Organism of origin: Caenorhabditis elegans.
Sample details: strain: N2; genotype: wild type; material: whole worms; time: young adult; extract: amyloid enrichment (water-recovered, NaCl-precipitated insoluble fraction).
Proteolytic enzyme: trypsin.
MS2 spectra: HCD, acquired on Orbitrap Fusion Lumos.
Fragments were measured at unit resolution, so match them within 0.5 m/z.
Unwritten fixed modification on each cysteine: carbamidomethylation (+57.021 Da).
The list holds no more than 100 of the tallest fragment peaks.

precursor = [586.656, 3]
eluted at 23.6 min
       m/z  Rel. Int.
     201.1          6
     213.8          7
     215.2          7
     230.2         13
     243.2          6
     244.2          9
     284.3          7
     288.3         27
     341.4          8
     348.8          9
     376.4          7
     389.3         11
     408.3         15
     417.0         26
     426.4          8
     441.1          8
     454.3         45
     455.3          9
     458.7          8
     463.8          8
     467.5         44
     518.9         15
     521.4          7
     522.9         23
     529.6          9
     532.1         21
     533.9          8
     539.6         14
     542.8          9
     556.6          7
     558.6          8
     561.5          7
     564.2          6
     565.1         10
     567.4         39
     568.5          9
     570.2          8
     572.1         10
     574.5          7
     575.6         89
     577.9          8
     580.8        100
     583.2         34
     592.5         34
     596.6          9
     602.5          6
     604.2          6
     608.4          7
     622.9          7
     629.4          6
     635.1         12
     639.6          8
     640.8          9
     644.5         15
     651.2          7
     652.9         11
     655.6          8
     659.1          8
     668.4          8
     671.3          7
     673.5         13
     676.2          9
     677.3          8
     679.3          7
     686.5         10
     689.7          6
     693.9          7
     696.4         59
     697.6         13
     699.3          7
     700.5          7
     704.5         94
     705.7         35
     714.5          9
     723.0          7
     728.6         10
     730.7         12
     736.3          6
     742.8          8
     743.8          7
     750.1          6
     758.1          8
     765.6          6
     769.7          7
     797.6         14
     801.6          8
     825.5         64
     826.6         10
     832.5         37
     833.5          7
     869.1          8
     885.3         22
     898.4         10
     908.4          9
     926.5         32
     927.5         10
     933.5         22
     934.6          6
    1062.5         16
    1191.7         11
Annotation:
y2 +LR	288.3
y3 +T	389.3
y4 +W	575.6
y5 +E	704.5
y6 +K	832.5
y6^2+	417.0
y7 +T	933.5
y7^2+	467.5
y8 +E	1062.5
y8^2+	532.1
y9 +E	1191.7
y9^2+	596.6
y10^2+ +L	652.9
y12^2+ +PI	758.1
y13^2+ +S	801.6
b2 +RS	244.2
b3 +P	341.4
b4 +I	454.3
b5 +L	567.4
b5^2+	284.3
b6 +E	696.4
b6^2+	348.8
b7 +E	825.5
b8 +T	926.5
b8^2+	463.8
b10^2+ +KE	592.5
b9-H2O^2+	518.9
precursor-H2O^3+	580.8
b4 M+1	455.3
b5 M+1	568.5
b6 M+1	697.6
y5 M+1	705.7
b7 M+1	826.6
y6 M+1	833.5
b8 M+1	927.5
y7 M+1	934.6
Ranking:
- RSPILEETKEWTLR - 99%
PTMs: none
Molecular formula: C78H128N22O24
Calculated mass: 1756.9472 Da
Explained intensity: 62%
Cleavages seen: 12 of 13
Precursor neutral mass: 1756.946 Da
Residues whose order the peaks leave open: L13-R14